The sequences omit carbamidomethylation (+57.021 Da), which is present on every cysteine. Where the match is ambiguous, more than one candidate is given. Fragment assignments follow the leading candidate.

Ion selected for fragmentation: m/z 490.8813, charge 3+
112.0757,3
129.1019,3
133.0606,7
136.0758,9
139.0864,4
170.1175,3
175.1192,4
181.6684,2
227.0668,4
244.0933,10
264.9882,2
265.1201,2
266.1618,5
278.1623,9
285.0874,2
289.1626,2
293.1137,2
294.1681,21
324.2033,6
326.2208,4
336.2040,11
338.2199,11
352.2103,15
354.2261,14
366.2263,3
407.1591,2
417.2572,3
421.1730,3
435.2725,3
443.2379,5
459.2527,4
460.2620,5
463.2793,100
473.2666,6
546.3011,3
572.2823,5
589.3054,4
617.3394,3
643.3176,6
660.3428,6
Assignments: imm(Y) = 136.0758, y1 = 175.1192, b2-NH3 = 227.0668, b2 = 244.0933, y2 = 289.1626, b3 = 407.1591, y3-NH3 = 443.2379, y3 = 460.2620, y4-NH3 = 572.2823, y4 = 589.3054, y5-NH3 = 643.3176, y5 = 660.3428
Top hit: DQYEQM(+15.99)AEK(+43.01)NR (90%)
PTMs: oxidation on M6 and carbamylation on K9; Elemental formula: C58H91N19O24S; Precursor error: +1.1 ppm; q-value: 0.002; Protein match: Keratin, type I cytoskeletal 16 (KRT16, P08779); Organism: Homo sapiens; Order not fixed by the main ion series: D1-Q2, E4-M6

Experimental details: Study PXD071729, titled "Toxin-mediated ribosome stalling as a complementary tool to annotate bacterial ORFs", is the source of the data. The material is from Mycobacterium tuberculosis H37Rv. Proteolysis: trypsin. MS used: Orbitrap Eclipse.